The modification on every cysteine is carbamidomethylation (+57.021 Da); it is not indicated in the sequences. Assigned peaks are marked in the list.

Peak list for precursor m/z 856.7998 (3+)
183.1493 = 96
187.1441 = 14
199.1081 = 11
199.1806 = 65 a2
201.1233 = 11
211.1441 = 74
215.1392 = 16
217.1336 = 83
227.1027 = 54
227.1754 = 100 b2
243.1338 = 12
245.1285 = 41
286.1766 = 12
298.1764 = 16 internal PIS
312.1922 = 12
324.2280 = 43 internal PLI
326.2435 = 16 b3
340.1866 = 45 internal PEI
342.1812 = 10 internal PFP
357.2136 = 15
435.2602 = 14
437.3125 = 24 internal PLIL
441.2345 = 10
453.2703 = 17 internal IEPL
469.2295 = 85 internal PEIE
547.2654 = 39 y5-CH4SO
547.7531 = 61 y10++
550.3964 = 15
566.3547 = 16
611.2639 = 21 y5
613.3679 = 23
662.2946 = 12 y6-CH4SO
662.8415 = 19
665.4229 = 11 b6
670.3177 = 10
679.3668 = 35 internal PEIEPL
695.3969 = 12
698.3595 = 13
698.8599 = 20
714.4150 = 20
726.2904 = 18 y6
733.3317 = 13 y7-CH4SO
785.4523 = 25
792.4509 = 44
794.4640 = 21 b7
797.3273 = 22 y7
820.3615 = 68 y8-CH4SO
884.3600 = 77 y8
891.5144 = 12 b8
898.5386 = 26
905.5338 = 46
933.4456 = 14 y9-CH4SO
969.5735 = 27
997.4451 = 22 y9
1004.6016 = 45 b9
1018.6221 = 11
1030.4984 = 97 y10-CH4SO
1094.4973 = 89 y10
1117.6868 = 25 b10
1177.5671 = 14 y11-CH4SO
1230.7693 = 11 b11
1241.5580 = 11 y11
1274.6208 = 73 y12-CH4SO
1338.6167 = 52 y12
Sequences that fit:
1) LIVPEIEPLILPFPISADM(ox)SAMR 65%
2) LIVPEIEPLILPFPISADMSAM(ox)R 35%
The fragments leave the site open.
Measured neutral mass: 2567.378 Da

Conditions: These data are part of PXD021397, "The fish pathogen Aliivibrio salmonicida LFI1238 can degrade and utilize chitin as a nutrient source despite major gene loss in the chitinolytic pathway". The sample originates from Aliivibrio salmonicida LFI1238. Sample conditions: strain: LFI1238; medium: minimal medium with 1% beta-chitin as sole carbon source; time: mid-exponential phase. Protease for the digest: trypsin. The instrument in this experiment was Q Exactive; ions were fragmented by HCD.